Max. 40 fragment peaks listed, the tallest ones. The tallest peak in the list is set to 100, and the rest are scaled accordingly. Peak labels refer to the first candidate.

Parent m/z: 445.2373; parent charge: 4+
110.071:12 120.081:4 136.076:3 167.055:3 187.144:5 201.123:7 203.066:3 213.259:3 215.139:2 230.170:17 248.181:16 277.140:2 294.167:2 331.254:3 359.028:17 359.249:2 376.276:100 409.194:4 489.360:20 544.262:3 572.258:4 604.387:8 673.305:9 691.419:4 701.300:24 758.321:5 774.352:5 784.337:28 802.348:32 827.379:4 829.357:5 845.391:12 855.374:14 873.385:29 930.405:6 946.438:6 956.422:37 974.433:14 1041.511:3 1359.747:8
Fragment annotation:
- y1, 376.276
- y2, 489.360
- y3, 604.387
- y4, 691.419
- b2, 294.167
- b3, 409.194
- b4, 572.258
- b5, 701.300
- b6, 802.348
- b7, 873.385
- b8, 974.433
- b9(2+), 544.262
- y1-NH3, 359.249
- b2-NH3, 277.140
- b6-H2O, 784.337
- b7-H2O, 855.374
- b8-H2O, 956.422
- a5, 673.305
- a6, 774.352
- a7, 845.391
- a8, 946.438
- int(TL-CO), 187.144
- int(LS), 201.123
- int(SD), 203.066
- int(TL), 215.139
- H immonium, 110.071
- Y immonium, 136.076
- whole tag, 230.170
Matches:
  HRDYETATLSDIK(tmt): 99%
PTMs: a TMT 6/10/11-plex tag on K13
Chemical formula: C74[13C]4H125N20[15N]O26
Calculated monoisotopic mass: 1776.9209 Da
Precursor mass error: -0.5 ppm
Cleavages seen: 11 of 12
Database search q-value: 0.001
Organism: Homo sapiens
Order taken from the database: H1-R2

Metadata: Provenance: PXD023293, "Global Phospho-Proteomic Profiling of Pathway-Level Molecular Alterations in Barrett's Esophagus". Derived from Homo sapiens. Conditions of this sample: material: esophageal biopsy; multiplexed: Barrett's esophagus, paired adjacent normal and non-Barrett's control biopsies. Digestion was done with trypsin. The instrument in this experiment was Q Exactive HF-X. Processing: isotope clusters collapsed and converted to charge 1; other peaks left as measured.